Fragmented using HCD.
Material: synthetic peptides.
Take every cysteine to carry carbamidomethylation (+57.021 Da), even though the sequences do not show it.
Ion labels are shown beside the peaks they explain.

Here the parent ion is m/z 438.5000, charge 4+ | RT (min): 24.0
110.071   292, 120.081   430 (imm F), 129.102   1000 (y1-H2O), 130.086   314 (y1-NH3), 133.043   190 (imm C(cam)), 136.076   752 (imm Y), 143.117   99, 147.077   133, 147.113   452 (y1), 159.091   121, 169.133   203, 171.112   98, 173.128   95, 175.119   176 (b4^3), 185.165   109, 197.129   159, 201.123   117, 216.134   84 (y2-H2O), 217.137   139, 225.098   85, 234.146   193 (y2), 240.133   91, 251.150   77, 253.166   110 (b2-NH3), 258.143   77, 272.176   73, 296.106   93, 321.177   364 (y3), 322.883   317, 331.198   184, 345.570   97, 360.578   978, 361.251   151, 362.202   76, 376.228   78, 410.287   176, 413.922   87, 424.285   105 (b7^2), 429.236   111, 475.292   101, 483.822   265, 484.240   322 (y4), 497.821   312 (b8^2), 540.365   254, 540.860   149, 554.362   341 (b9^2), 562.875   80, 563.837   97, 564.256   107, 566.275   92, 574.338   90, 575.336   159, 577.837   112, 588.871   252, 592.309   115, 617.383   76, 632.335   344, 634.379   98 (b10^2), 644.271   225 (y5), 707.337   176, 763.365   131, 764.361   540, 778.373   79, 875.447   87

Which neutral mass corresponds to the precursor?
Evaluating 4 × (m/z − 1.00728) gives 1749.971 Da.

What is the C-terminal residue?
Lysine, written K.

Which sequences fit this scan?
LRPRPKVFLCYSSK 99%

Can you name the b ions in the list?
b4, b7, b8, b9 and b10.

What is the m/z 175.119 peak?
At m/z 175.119 the ion is b4^3, which denotes the first 4 residues (LRPR), charge 3+.